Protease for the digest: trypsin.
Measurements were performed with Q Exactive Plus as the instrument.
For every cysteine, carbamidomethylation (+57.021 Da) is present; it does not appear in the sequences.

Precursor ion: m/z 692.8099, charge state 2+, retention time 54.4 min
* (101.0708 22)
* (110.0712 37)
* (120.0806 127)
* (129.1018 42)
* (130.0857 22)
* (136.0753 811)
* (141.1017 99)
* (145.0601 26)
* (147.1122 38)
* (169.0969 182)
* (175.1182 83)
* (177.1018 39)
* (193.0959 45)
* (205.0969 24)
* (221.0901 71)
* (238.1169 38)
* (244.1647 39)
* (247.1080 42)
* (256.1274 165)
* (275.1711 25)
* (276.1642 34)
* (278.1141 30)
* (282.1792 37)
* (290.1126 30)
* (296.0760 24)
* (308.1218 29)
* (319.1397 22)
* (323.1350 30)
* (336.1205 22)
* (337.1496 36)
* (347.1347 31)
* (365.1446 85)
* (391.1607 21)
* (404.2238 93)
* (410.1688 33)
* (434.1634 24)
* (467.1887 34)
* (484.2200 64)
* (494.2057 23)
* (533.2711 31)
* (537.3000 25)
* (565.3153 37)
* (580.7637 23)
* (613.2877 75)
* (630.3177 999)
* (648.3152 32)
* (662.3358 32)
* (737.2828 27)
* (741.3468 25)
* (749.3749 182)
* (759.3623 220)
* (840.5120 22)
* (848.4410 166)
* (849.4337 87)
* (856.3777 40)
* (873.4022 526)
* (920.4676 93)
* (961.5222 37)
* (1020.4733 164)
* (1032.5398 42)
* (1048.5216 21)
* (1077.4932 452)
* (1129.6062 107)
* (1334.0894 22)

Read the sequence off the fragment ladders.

Precursor at m/z 692.8099 and 2+, hence neutral mass 1383.605 Da.

Starting from water plus a proton (19.018), the y series reads from the C-terminus:
y1 175.1182: +156.1004 = R
y2 276.1642: +101.0460 = T
y3 404.2238: +128.0596 = Q
y4 533.2711: +129.0473 = E
y5 630.3177: +97.0466 = P
y6 759.3623: +129.0446 = E
y7 873.4022: +114.0399 = N
y8 1020.4733: +147.0711 = F
y9 1077.4932: +57.0199 = G
From the last y ion to the intact peptide (MH+): 307.12 = a gap that this step does not resolve

b ions, from the N-terminus, starting at a proton (1.007):
b2 145.0601: +144.0528 = a gap consistent with G + S
b3 308.1218: +163.0617 = Y
b4 365.1446: +57.0228 = G

What the steps support is [144.0528]YGFNEPEQTR; they leave the rest open.

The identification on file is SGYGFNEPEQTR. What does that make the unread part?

144.0528: SG, 144.053 by calculation
Total: 1383.606 Da calculated, 1383.605 Da from the precursor.

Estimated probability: 99%
Peak labels: 175.12 y1, 276.16 y2, 404.22 y3, 533.27 y4, 630.32 y5, 759.36 y6, 873.40 y7, 1020.47 y8, 1077.49 y9, 145.06 b2, 308.12 b3, 365.14 b4, 613.29 y5-NH3, 741.35 y6-H2O, 856.38 y7-NH3, 290.11 b3-H2O, 347.13 b4-H2O, 494.21 b5-H2O, 737.28 b7-H2O, 337.15 a4, 177.10 internal GF-CO, 193.10 internal GY-CO, 205.10 internal GF, 221.09 internal GY, 278.11 internal GYG, 319.14 internal GFN, 391.16 internal FNE, 101.07 immonium Q, 120.08 immonium F, 136.08 immonium Y